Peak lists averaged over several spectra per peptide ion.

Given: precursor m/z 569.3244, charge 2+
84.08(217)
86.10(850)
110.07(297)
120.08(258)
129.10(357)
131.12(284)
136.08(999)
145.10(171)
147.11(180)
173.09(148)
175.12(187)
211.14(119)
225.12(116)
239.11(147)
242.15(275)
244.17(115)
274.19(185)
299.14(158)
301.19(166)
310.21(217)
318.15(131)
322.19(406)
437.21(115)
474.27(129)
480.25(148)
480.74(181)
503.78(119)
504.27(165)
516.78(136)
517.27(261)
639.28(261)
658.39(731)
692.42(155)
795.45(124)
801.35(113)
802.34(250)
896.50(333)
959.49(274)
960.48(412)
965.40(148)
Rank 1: LQTHPFLGPK
Est. probability: 99%
Molecular formula: C54H84N14O13 | Monoisotopic mass: 1136.6342 Da | Intensity explained: 44% | Bonds covered: 6 of 9
Annotated peaks:
84.08(217) imm(K-NH3)
86.10(850) imm(L/I)
110.07(297) imm(H)
120.08(258) imm(F)
129.10(357) y1-H2O
131.12(284) n/a
136.08(999) n/a
145.10(171) n/a
147.11(180) y1
173.09(148) n/a
175.12(187) n/a
211.14(119) n/a
225.12(116) b2-NH3
239.11(147) n/a
242.15(275) b2
244.17(115) y2
274.19(185) n/a
299.14(158) n/a
301.19(166) y3
310.21(217) n/a
318.15(131) n/a
322.19(406) n/a
437.21(115) n/a
474.27(129) n/a
480.25(148) b4
480.74(181) n/a
503.78(119) y9-H2O++
504.27(165) y9-NH3++
516.78(136) n/a
517.27(261) n/a
639.28(261) n/a
658.39(731) y6
692.42(155) n/a
795.45(124) y7
801.35(113) n/a
802.34(250) n/a
896.50(333) y8
959.49(274) n/a
960.48(412) n/a
965.40(148) n/a

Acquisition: Sample from Escherichia coli. Tandem mass spectra were obtained by HCD.